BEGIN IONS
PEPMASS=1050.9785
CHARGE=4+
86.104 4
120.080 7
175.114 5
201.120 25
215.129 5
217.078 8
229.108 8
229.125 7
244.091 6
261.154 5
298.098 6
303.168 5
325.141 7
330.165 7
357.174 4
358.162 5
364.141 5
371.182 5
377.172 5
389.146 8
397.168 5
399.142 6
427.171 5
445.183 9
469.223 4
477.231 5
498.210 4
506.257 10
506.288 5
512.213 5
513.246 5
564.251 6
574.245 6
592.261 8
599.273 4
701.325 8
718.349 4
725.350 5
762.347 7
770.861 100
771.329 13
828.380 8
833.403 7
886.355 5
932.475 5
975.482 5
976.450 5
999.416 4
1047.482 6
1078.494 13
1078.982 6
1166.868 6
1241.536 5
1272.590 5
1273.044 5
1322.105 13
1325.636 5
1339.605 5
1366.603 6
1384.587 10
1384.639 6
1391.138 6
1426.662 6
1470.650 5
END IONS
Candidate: DLTDFLENVLTC(+57.02)HVC(+57.02)LDIC(+57.02)NIDPSC(+57.02)GFGSWRPSFR
Probability: 0.90
Error: -2.7 ppm | Intensity explained: 49% | Organism: Homo sapiens | Order not shown by the fragments: D1-T3, D4-F5, L6-V9, L10-T11, C12-H13, C15-D17, I18-I21, P23-R35
Interpreted peaks: y13++ (770.861), a2 (201.120), y22++ (1322.105), y18++ (1078.494), b5 (592.261), y14++ (828.380), y13-NH3++ (762.347), immonium F (120.080), b3 (330.165), EN internal (244.091), C(+57.02)H internal (298.098), TC(+57.02)H internal (399.142), b5-H2O (574.245), b9 (1047.482), y11-NH3 (1339.605), y8-NH3 (975.482), y21++ (1272.590), C(+57.02)HV internal (397.168), y24++ (1470.650), LEN internal (357.174)

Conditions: The sample was prepared from Homo sapiens. Deep one-shot shotgun proteome profiling of an adult human dermal fibroblast cell line using a two-meter monolithic silica C18 capillary column without prefractionation. Triplicate measurements were merged to build a customised protein database for a project on iPS cells. Digested with trypsin. MS instrument: TripleTOF 5600.